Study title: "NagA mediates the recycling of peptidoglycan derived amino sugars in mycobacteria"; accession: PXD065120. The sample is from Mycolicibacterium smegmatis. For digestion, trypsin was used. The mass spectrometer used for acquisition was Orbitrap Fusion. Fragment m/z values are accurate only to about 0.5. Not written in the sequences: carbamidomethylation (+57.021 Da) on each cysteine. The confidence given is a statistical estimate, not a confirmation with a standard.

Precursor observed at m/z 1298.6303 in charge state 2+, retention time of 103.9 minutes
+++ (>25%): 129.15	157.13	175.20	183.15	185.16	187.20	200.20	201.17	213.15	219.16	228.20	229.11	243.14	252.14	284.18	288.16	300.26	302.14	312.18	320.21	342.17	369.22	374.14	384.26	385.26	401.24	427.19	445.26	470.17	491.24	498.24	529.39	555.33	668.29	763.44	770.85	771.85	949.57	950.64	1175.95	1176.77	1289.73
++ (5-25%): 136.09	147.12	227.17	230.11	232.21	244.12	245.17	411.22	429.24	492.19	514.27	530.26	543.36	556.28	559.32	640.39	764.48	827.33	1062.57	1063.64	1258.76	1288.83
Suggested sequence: M(ox)VHNGIEYSDMQLIGEAYQLLR, almost certain, 99%
Modifications: oxidation on M1 | Elemental formula: C113H178N30O36S2 | Theoretical neutral mass: 2595.2461 Da | Precursor mass error: -0.0 ppm | Intensity explained: 36% | Protein: 6-phosphogluconate dehydrogenase, decarboxylating (gnd, A0QYE7) | Residues: 194-215 | Neutral mass: 2595.246 Da | Residues whose order the peaks leave open: M1-H3, E7-L13, G15-E16, A17-Y18
Peaks accounted for:
175.20: y1
949.57: y8
384.26: b3
1175.95: y20^2 or y10
288.16: y2
1289.73: prec-18^2
950.64: y8 13C
529.39: y4
229.11: b2-18
555.33: b5
498.24: b4
157.13: y1-18
763.44: y6
668.29: b6
401.24: y3
219.16: a2
640.39: a6
136.09: imm(Y)
1062.57: y9